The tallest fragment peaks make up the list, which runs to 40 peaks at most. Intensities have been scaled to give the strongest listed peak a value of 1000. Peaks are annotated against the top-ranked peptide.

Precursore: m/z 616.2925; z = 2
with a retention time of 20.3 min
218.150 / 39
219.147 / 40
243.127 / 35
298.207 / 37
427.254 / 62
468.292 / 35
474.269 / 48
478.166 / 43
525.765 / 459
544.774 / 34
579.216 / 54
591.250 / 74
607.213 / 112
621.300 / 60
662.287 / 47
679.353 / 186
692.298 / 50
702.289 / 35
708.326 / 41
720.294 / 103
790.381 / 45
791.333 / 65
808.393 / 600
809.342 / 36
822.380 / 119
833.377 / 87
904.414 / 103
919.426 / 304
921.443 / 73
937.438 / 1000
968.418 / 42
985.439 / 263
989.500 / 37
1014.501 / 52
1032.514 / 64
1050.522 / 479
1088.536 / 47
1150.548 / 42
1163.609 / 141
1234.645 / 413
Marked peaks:
| m/z | ion |
|---|---|
| 474.27 | y4 |
| 621.30 | y5 |
| 708.33 | y6 |
| 822.38 | y7 |
| 985.44 | y8 |
| 921.44 | y8-CH4SO |
| 968.42 | y8-NH3 |
| 219.15 | a2 |
First choice: FVYNSM[Oxidation]TTPR
How sure: good
Elemental formula: C54H82N14O17S
Theoretical neutral mass: 1230.5703 Da
Mass error: +0.1 ppm
Backbone bonds with an ion: 5 of 9
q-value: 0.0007
Organism: Caulobacter vibrioides
Order taken from the database: F1-V2, T7-R10

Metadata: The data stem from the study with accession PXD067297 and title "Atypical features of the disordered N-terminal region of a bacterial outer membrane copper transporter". Species sampled: Caulobacter vibrioides NA1000. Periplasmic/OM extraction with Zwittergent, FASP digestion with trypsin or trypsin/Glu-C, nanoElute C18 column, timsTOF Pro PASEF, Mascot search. Sample details: strain: NA1000; medium: PYE. The enzyme used for digestion was trypsin. Spectrometer: timsTOF Pro.